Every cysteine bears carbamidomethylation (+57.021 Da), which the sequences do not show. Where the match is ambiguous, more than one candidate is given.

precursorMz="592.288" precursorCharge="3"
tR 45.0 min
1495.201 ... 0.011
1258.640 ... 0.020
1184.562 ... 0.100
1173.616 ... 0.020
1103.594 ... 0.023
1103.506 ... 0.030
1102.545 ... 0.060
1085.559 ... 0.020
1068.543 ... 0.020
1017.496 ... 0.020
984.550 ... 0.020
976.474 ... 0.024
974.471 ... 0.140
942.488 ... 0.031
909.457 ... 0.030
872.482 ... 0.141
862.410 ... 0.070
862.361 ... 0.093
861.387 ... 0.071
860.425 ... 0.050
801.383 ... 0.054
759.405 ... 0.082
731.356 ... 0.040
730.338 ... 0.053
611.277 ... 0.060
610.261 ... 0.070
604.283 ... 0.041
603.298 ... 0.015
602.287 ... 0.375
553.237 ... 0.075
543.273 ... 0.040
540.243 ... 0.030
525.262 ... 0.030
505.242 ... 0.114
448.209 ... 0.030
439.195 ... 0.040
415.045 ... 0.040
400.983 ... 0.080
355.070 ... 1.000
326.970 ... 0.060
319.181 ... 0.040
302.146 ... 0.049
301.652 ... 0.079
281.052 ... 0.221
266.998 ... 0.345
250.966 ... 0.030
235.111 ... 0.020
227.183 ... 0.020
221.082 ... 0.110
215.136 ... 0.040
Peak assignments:
y(6) 2+: 301.652
y(3)-NH3: 302.146
y(4): 448.209
y(5): 505.242
b(6): 553.237
y(6): 602.287
y(14)-NH3 2+: 603.298
b(7): 610.261
y(8): 730.338
y(9): 801.383
b(10): 861.387
b(11): 974.471
y(12): 1068.543
b(13): 1102.545
Proposed peptides:
1) GPPGPM(+15.99)GPPGLAGAPGESGR (confidence 95%)
Modified residues: oxidation on M6; Monoisotopic mass: 1773.8468 Da; Explained intensity: 28%; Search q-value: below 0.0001; Observed mass: 1773.842 Da; Residues the ladder does not order: G1-M6, P9-G10, E17-R20

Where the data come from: The material is from Oncorhynchus mykiss. Recorded for this sample: material: posterior intestinal mucosa; treatment: mock exposure (sterile tryptic soya broth); time: 3 days post exposure; extract: FASP tryptic digest. The peptides result from digestion with trypsin. Mass spectrometer used: TripleTOF 5600.